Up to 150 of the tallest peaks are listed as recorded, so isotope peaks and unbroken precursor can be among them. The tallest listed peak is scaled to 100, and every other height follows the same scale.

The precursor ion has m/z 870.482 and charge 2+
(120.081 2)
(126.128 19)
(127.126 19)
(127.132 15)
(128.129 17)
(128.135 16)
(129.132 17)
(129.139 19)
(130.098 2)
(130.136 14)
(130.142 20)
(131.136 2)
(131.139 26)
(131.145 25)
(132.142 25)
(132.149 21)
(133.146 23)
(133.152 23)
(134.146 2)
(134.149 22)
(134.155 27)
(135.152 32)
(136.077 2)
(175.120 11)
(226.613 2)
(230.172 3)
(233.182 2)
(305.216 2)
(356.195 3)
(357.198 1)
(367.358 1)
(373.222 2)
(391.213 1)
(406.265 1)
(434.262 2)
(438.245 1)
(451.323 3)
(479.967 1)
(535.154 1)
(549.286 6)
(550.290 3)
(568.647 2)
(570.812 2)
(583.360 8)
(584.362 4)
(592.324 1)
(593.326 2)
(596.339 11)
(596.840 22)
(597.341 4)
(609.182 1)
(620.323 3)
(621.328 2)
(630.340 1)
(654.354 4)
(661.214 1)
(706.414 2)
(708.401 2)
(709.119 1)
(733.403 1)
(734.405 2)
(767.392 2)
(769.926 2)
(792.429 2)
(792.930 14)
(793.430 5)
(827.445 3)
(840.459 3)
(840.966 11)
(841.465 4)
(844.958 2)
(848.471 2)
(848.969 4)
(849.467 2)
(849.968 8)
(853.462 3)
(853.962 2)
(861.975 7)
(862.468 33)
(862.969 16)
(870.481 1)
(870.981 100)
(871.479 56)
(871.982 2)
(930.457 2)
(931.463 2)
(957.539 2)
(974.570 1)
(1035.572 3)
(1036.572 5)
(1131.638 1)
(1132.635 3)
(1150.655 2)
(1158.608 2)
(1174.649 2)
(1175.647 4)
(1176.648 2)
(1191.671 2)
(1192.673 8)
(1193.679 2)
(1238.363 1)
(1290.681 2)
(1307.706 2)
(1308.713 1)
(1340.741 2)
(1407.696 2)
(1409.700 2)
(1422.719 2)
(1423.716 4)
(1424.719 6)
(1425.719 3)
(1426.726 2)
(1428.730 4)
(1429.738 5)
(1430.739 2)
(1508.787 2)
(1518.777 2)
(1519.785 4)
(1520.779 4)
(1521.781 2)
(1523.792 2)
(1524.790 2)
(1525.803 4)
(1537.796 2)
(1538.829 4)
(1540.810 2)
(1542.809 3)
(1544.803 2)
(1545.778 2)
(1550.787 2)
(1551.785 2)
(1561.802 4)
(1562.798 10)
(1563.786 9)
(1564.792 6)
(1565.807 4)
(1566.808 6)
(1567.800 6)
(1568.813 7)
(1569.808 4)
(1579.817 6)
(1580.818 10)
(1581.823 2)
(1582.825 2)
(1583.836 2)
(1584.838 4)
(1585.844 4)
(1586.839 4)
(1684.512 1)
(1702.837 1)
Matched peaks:
120.081	immonium F
126.128	tag reporter
127.126	tag reporter
127.132	tag reporter
128.129	tag reporter
128.135	tag reporter
129.132	tag reporter
129.139	tag reporter
130.136	tag reporter
130.142	tag reporter
131.136	tag reporter
131.139	tag reporter
131.145	tag reporter
132.142	tag reporter
132.149	tag reporter
133.146	tag reporter
133.152	tag reporter
134.146	tag reporter
134.149	tag reporter
134.155	tag reporter
135.152	tag reporter
136.077	immonium Y
175.120	y1
305.216	cleaved tag
356.195	y3-NH3
357.198	y3-NH3 M+1
373.222	y3
406.265	a1
434.262	b1
549.286	b2
550.290	b2 M+1
583.360	y5
584.362	y5 M+1
592.324	a3
596.339	y10++
620.323	b3
621.328	b3 M+1
767.392	b4
870.481	precursor++
930.457	b5
931.463	b5 M+1
1174.649	y10-NH3
1191.671	y10
Likeliest peptide: (tmtpro)-EDAFYARPLPTR 0.99
Modifications: a TMTpro tag on the N-terminus | Elemental formula: C73[13C]7H123N19[15N]2O22 | Theoretical neutral mass: 1738.9327 Da | Matched intensity: 45% | Backbone bonds with an ion: 8 of 11 | Protein's organism: Mus musculus | Order not fixed by the main ion series: A6-R7, P8-L9, P10-T11

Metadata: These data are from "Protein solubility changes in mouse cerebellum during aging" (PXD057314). The sample was prepared from Mus musculus. The study examines how protein solubility in mouse cerebellum changes with age, profiling soluble and insoluble (insolubilome) tissue fractions. Samples were pooled in one 18-plex TMT set, and each run is one basic pH reverse phase fraction of that pooled mix. Experimental condition: run type: fraction series; material: cerebellum; fraction: 64. Digestion was done with trypsin. For these measurements the instrument was Orbitrap Exploris 480 and fragmentation was done by HCD.